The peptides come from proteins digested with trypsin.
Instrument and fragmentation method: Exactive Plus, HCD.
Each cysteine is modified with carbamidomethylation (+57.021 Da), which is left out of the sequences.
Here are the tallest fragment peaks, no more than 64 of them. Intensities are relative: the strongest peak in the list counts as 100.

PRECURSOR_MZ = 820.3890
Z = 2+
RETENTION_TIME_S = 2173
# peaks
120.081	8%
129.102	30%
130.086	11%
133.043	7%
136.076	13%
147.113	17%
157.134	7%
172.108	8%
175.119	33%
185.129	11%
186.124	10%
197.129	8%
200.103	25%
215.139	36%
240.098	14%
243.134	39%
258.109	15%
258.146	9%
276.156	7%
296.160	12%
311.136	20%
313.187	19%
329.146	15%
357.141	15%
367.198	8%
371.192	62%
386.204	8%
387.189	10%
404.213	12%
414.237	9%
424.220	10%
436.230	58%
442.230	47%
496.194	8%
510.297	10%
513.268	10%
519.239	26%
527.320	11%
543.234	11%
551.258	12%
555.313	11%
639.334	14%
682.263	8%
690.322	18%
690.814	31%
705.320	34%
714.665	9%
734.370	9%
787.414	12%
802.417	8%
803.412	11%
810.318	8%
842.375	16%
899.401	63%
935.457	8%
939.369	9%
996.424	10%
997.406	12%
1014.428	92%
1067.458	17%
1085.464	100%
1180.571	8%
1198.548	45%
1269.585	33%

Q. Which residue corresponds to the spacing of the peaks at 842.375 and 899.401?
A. gap=57.026; residue=glycine (G); residue mass=57.021

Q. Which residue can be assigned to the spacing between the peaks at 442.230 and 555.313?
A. The gap amounts to 113.083; the matching residue is leucine or isoleucine (L/I) at residue mass 113.084.

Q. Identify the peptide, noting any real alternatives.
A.
  LEQALADGHWDQEK (almost certain, 99%)

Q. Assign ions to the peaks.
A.
y1+	147.113
y2+	276.156
y3+	404.213
y4+	519.239
y5+	705.320
y6+	842.375
y7+	899.401
y8+	1014.428
y9+	1085.464
y9++	543.234
y10+	1198.548
y11+	1269.585
b2+	243.134
b3+	371.192
b4+	442.230
b5+	555.313
b9+	935.457
y1-H2O+	129.102
y1-NH3+	130.086
y2-H2O+	258.146
y3-H2O+	386.204
y3-NH3+	387.189
y8-H2O+	996.424
y8-NH3+	997.406
y9-H2O+	1067.458
y12-H2O++	690.322
y12-NH3++	690.814
b4-H2O+	424.220
a2+	215.139
a4+	414.237
a5+	527.320
int. AL-CO	157.134
int. QA-CO	172.108
int. AL	185.129
int. QA	200.103
int. EQ-H2O	240.098
int. EQ	258.109
int. EQA-H2O	311.136
int. QAL	313.187
int. EQA	329.146
int. DGHW	496.194

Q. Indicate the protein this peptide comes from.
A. 4Fe-4S ferredoxin, iron-sulfur binding protein (Moth_1194, Q2RJ81), residues 1203 to 1216; number of other genes with the same peptide: 1.

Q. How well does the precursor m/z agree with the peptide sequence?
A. Calculation gives m/z 820.3892, hence an error of -0.2 ppm.

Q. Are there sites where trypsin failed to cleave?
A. None were missed.